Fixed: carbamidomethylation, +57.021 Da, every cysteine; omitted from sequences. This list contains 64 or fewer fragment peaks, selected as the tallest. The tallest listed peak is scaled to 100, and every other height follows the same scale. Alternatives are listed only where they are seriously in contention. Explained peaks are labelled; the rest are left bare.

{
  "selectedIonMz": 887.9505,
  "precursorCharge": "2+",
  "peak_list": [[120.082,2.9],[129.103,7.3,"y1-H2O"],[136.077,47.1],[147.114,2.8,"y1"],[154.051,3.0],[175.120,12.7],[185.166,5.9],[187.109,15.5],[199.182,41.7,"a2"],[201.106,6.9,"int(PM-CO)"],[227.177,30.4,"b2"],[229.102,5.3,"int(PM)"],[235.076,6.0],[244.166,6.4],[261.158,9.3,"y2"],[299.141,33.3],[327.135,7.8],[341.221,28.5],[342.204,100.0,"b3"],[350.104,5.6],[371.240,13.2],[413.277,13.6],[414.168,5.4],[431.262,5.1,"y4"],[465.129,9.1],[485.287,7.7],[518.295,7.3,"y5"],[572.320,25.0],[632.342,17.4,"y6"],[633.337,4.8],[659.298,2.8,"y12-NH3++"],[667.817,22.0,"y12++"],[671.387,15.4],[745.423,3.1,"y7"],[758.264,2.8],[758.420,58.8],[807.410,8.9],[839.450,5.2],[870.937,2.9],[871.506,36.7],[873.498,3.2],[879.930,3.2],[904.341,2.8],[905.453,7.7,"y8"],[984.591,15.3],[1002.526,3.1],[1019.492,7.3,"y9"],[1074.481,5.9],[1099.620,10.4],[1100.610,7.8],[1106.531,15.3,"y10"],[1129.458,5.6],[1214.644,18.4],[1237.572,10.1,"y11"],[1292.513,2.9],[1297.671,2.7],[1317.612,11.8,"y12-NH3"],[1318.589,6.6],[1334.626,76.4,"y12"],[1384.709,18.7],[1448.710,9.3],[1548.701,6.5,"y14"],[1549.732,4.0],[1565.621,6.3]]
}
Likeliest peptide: LIDVPMSNCINSGINK (0.99)
PTMs: only the fixed ones
Chemical formula: C74H127N21O25S2
Monoisotopic mass: 1773.8753 Da
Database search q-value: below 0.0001

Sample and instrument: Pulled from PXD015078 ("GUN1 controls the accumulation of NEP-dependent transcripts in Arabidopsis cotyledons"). The specimen is from Arabidopsis thaliana. Conditions of this sample: strain: Col-0; genotype: wild type; material: seedlings (cotyledons); treatment: lincomycin; time: 6 days after sowing; extract: soluble protein fraction. Enzyme: trypsin. The instrument in this experiment was Q Exactive.